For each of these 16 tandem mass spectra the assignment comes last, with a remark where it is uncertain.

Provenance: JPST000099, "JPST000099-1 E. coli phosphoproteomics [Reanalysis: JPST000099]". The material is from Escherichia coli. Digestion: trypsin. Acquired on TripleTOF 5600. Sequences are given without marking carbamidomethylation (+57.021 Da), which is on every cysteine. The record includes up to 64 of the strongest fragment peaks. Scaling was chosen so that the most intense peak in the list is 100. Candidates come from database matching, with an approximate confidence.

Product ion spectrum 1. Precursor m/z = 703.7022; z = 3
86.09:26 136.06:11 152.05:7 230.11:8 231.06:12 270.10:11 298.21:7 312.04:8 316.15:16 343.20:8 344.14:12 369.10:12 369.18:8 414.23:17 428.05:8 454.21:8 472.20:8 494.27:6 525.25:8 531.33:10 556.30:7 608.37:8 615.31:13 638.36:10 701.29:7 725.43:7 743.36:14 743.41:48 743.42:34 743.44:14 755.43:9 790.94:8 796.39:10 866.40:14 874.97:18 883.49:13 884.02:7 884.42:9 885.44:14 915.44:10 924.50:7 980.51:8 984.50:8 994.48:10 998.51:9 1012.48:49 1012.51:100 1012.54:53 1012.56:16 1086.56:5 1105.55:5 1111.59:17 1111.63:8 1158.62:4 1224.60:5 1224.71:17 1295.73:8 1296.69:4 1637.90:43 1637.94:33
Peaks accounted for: 531.33 y4, 743.41 y6, 915.44 y8, 1012.51 y9, 1111.59 y10, 556.30 y10²⁺, 755.43 y14²⁺, 790.94 y15²⁺, 1637.90 y16, 883.49 y17²⁺, 231.06 b2, 344.14 b3, 472.20 b4, 885.44 b9, 998.51 b10, 994.48 y9-H2O, 874.97 y17-NH3²⁺, 796.39 b8-H2O, 980.51 b10-H2O, 316.15 a3, 343.20 internal GATL
Matches:
1. N[Deamidated]DLQGATLAIVPGDPDRVEK [0.98]
Modifications: deamidation on N1 | Monoisotopic mass: 2108.0750 Da | Precursor mass error: +4.6 ppm | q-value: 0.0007

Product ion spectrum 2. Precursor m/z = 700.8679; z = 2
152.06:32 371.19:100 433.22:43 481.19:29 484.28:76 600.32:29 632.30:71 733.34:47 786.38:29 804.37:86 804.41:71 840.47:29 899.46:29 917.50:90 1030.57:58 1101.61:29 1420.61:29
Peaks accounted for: 632.30 y6, 733.34 y7, 804.37 y8, 1030.57 y10, 371.19 b4, 484.28 b5, 786.38 y8-H2O, 899.46 y9-H2O
Matches:
1. ADIAIIATAQN[Deamidated]GNK [0.40]
2. ADIAIIATAQNGN[Deamidated]K [0.10]
Same sequence; the site is what is uncertain.

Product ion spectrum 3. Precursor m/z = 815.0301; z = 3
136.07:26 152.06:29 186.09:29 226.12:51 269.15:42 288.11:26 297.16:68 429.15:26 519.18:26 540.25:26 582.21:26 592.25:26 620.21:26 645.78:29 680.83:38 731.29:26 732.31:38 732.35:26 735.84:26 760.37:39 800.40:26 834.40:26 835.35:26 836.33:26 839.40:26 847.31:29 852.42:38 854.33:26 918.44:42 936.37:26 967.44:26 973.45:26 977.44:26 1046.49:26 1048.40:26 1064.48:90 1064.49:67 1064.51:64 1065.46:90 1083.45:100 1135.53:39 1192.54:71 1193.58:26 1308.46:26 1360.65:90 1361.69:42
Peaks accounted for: 852.42 y7, 967.44 y8, 1064.49 y9, 1135.53 y10, 1360.65 y13, 680.83 y13²⁺, 186.09 b2, 854.33 b8, 1083.45 b10, 834.40 y7-H2O, 1046.49 y9-H2O, 836.33 b8-H2O, 297.16 internal QPA
Matches:
1. GQEGM[Oxidation]TFSTQPAGAPDTDW[Trp->Kynurenin]LADK [0.35]

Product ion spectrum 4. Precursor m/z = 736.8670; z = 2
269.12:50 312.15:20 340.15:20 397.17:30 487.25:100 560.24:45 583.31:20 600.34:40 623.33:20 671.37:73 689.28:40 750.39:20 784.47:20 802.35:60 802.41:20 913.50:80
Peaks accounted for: no assignments
Matches: no confident match

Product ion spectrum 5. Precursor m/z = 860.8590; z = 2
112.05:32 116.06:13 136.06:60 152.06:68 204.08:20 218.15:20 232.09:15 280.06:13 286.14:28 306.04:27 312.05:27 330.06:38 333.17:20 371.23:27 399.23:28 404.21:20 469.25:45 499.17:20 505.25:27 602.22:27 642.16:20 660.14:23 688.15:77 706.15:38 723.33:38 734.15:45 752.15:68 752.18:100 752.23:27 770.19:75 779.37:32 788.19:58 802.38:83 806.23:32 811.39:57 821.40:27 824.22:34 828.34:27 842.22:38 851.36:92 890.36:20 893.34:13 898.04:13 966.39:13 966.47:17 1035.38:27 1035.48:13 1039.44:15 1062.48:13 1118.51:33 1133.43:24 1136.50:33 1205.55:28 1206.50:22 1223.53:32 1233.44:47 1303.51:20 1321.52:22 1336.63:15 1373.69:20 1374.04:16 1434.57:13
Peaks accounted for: 218.15 y2, 333.17 y3, 404.21 y4, 505.25 y5, 723.33 y7, 1133.43 y10, 1321.52 y12, 1434.57 y13, 286.14 b3, 399.23 b4, 1136.50 y11-H3PO4, 1223.53 y12-H3PO4, 1336.63 y13-H3PO4, 851.36 p-H2O²⁺
Matches:
1. IGDISTS[Phospho]NEMSTADAK picked at isotope +1 [0.50]
2. IGDIST[Phospho]SNEMSTADAK picked at isotope +1 [0.10]
3. IGDIS[Phospho]TSNEMSTADAK picked at isotope +1 [0.10]
4. IGDISTS[Phospho]N[Deamidated]EMSTADAK [0.05]

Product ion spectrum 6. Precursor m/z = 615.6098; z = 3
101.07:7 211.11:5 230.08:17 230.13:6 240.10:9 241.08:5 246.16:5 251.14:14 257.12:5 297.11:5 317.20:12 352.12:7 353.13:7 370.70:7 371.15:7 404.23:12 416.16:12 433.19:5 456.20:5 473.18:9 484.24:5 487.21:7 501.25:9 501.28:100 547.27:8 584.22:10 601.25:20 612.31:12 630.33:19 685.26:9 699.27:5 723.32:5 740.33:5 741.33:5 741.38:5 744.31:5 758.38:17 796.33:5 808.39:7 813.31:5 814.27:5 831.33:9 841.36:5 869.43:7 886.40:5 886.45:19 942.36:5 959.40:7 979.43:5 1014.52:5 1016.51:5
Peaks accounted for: 246.16 y2, 317.20 y3, 404.23 y4, 501.28 y5, 251.14 y5²⁺, 630.33 y6, 758.38 y7, 886.45 y8, 1014.52 y9, 808.39 y14²⁺, 230.08 b2, 416.16 b3, 473.18 b4, 601.25 b5, 831.33 b7, 959.40 b8, 612.31 y6-H2O, 370.70 y7-H2O²⁺, 869.43 y8-NH3, 584.22 b5-NH3, 685.26 b6-NH3, 813.31 b7-H2O, 942.36 b8-NH3, 257.12 internal QQ
Matches:
1. NN[Deamidated]WGQTEQQQEPSAAR [0.70]
2. N[Deamidated]NWGQTEQQQEPSAAR [0.30]
Same sequence; the site is what is uncertain.

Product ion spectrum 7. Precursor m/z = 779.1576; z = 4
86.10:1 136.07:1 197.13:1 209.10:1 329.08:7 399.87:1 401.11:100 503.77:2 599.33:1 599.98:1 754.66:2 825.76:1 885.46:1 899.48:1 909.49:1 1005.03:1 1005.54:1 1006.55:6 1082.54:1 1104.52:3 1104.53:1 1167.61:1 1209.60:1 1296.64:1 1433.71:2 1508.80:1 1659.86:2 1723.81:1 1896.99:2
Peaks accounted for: 1104.52 y10, 209.10 b2, 1296.64 b12, 1433.71 b13, 1659.86 b15, 1005.03 b18²⁺, 909.49 y9-H3PO4, 1006.55 y10-H3PO4, 503.77 y10-H3PO4²⁺, 86.10 imm(L/I)
Matches:
1. HAEFLAQDDGVIHLLHVLPGSASLS[Phospho]LHR picked at isotope +1 [0.20]
2. HAEFLAQDDGVIHLLHVLPGSAS[Phospho]LSLHR picked at isotope +1 [0.20]
3. HAEFLAQDDGVIHLLHVLPGS[Phospho]ASLSLHR picked at isotope +1 [0.15]
Same sequence; the site is what is uncertain.

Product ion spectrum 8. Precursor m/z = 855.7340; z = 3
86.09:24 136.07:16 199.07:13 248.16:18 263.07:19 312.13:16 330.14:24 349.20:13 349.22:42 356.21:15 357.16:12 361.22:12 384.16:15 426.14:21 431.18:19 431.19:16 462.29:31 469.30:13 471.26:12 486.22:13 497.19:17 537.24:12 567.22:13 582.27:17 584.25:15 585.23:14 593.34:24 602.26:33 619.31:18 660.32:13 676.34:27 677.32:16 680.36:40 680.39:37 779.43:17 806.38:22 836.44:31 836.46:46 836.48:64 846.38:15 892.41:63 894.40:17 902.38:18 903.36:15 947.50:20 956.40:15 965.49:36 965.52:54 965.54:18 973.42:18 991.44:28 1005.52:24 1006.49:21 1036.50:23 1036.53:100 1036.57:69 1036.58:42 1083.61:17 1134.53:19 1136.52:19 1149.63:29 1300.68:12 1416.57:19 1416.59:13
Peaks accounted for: 248.16 y2, 462.29 y4, 593.34 y5, 680.36 y6, 779.43 y7, 836.46 y8, 965.49 y9, 1036.53 y10, 1149.63 y11, 330.14 b3, 431.19 b4, 602.26 b6, 991.44 b9, 1416.57 b12, 947.50 y9-H2O, 312.13 b3-H2O, 584.25 b6-H2O, 585.23 b6-NH3, 902.38 b8-H2O, 903.36 b8-NH3, 973.42 b9-H2O, 86.09 imm(L/I)
Matches:
1. NSQTGNW[Trp->Kynurenin]QAYDM[Oxidation]IAEGVSMITTK [0.85]
Modifications: oxidation to kynurenine on W7 and oxidation on M12 | Monoisotopic mass: 2564.1523 Da | Precursor mass error: +10.9 ppm | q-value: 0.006

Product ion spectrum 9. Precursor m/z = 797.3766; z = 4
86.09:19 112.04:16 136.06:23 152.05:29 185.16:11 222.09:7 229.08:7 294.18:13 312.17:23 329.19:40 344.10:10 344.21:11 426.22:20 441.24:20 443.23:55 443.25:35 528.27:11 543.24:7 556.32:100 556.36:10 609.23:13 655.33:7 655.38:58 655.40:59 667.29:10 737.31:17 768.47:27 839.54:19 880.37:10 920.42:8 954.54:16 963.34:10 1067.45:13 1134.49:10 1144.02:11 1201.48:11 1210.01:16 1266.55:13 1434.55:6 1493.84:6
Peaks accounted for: 329.19 y3, 556.32 y5, 655.38 y6, 768.47 y7, 954.54 y9, 1493.84 y14, 963.34 b7, 312.17 y3-NH3, 426.22 y4-NH3, 609.23 b5-H3PO4, 737.31 b6-H3PO4, 1067.45 b19-H3PO4²⁺, 1266.55 b23-H3PO4²⁺, 443.25 internal TLEV, 86.09 imm(L/I)
Matches:
1. S[Phospho]HWSEQQQNNDNGSPTLEVDALVLNPGR picked at isotope +1 [0.45]
2. SHWS[Phospho]EQQQNNDNGSPTLEVDALVLNPGR picked at isotope +1 [0.20]
3. S[Phospho]HWSEQQQNNDN[Deamidated]GSPTLEVDALVLNPGR [0.15]

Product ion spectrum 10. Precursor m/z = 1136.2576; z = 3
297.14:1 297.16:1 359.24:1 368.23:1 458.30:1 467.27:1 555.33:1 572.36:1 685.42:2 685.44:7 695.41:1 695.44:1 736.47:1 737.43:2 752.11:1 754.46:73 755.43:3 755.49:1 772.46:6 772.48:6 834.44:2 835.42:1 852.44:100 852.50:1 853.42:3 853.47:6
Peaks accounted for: no assignments
Matches: no reliable match

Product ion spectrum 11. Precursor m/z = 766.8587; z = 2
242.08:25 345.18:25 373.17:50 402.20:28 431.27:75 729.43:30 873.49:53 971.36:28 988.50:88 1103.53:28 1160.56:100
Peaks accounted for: 431.27 y4, 729.43 y7, 873.49 y9, 988.50 y10, 1103.53 y11, 1160.56 y12, 373.17 b4, 971.36 b11-H2O
Matches:
1. GSDLGDDSGNAINGIK [0.90]
Modifications: none | Monoisotopic mass: 1531.7114 Da | Precursor mass error: -5.6 ppm | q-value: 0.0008

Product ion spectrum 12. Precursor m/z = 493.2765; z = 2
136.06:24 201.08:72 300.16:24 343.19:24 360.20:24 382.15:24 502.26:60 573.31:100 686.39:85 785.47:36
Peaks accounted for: 360.20 y3, 573.31 y6, 686.39 y7, 785.47 y8, 300.16 b3
Matches:
1. AEVLAAANAR [0.90]
Modifications: none | Monoisotopic mass: 984.5352 Da | Precursor mass error: +3.2 ppm | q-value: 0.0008

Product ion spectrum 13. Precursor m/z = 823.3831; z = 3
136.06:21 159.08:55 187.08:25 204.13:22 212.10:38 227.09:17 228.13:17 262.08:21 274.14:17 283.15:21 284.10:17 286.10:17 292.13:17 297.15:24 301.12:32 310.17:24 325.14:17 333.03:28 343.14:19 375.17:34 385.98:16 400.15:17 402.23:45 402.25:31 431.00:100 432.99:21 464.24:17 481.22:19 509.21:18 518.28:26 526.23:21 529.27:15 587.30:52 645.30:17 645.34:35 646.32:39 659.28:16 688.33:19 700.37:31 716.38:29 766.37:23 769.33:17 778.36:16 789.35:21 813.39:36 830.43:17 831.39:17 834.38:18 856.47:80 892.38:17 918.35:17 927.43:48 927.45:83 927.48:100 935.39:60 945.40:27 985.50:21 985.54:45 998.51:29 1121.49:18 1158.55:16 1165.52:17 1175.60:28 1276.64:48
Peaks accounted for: 310.17 y2, 587.30 y4, 700.37 y5, 856.47 y7, 985.50 y8, 1276.64 y10, 831.39 y13²⁺, 375.17 b3, 935.39 b8, 1158.55 y9-NH3, 918.35 b8-NH3
Matches:
1. M[Oxidation]NIDTDTQWATW[Trp->Kynurenin]EGVLNYYK [0.40]

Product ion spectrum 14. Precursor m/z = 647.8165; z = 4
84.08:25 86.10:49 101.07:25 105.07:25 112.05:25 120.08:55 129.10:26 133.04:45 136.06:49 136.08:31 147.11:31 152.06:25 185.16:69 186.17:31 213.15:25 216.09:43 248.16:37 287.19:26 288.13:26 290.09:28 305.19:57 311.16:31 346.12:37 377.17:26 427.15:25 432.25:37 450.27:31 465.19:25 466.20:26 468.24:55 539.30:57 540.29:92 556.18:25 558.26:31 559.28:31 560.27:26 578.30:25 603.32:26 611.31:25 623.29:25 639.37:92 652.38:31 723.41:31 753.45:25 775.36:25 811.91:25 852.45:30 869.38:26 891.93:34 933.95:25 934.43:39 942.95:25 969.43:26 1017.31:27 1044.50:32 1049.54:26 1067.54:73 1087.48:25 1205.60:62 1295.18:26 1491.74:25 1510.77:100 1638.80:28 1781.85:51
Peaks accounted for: 147.11 y1, 248.16 y2, 468.24 y4, 723.41 y7, 1067.54 y10, 1638.80 y15, 891.93 y17²⁺, 1044.50 y20²⁺, 558.26 b5, 869.38 b16²⁺, 129.10 y1-H2O, 1049.54 y10-H2O, 1491.74 y14-H2O, 185.16 a2, 346.12 internal CQG, 84.08 imm(K-NH3), 86.10 imm(L/I), 120.08 imm(F), 133.04 imm(C(cam)), 136.08 imm(Y)
Matches:
1. VICQGFTGSQ[Deamidated]GTFHSEQAIAYGTK [0.40]
2. VICQGFTGSQGTFHSEQAIAYGTK picked at isotope +1 [0.20]
3. VICQGFTGSQGTFHSEQ[Deamidated]AIAYGTK [0.20]

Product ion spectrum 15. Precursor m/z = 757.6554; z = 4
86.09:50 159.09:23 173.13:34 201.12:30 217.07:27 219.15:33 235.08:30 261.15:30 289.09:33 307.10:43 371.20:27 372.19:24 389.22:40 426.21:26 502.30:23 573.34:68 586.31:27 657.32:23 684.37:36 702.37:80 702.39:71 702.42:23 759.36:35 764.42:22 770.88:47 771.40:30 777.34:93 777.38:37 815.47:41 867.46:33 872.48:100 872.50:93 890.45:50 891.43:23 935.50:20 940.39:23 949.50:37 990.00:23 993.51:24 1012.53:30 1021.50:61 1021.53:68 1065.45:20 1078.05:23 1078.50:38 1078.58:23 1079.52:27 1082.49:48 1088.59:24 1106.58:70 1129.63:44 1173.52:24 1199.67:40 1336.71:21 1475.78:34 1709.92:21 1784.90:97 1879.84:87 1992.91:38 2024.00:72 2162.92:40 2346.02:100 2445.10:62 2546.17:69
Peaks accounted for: 261.15 y2, 389.22 y3, 502.30 y4, 573.34 y5, 702.37 y6, 815.47 y7, 872.48 y8, 1129.63 y11, 371.20 b3, 777.34 b7, 890.45 b8, 1199.67 b11, 1336.71 b12, 770.88 b14²⁺, 1784.90 b16, 949.50 b17²⁺, 1021.50 b19²⁺, 1078.05 b20²⁺, 1106.58 b21²⁺, 372.19 y3-NH3, 684.37 y6-H2O, 759.36 b7-H2O, 2024.00 b19-H2O, 1012.53 b19-H2O²⁺, 86.09 imm(L/I)
Matches:
1. VDRSFGDIPLVHGM[Oxidation]PFISGIGIEALQNK picked at isotope +1 [0.99]
Modifications: oxidation on M14 | Monoisotopic mass: 3025.5695 Da | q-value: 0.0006

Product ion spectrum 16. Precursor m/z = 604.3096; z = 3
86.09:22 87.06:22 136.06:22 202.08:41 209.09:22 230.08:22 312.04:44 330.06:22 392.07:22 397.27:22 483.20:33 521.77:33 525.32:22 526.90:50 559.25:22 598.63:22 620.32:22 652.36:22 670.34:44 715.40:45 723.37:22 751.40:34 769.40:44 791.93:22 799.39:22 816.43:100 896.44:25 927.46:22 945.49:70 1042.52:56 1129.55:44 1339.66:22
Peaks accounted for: 525.32 y4, 715.40 y5, 816.43 y6, 945.49 y7, 1042.52 y8, 521.77 y8²⁺, 1129.55 y9, 230.08 b2, 927.46 y7-H2O, 87.06 a1, 202.08 a2, 598.63 p-NH3³⁺
Matches:
1. NDNKPLSPETW[Trp->Kynurenin]QHLK [0.85]
Modifications: oxidation to kynurenine on W11 | Monoisotopic mass: 1809.9010 Da | Precursor mass error: +3.3 ppm | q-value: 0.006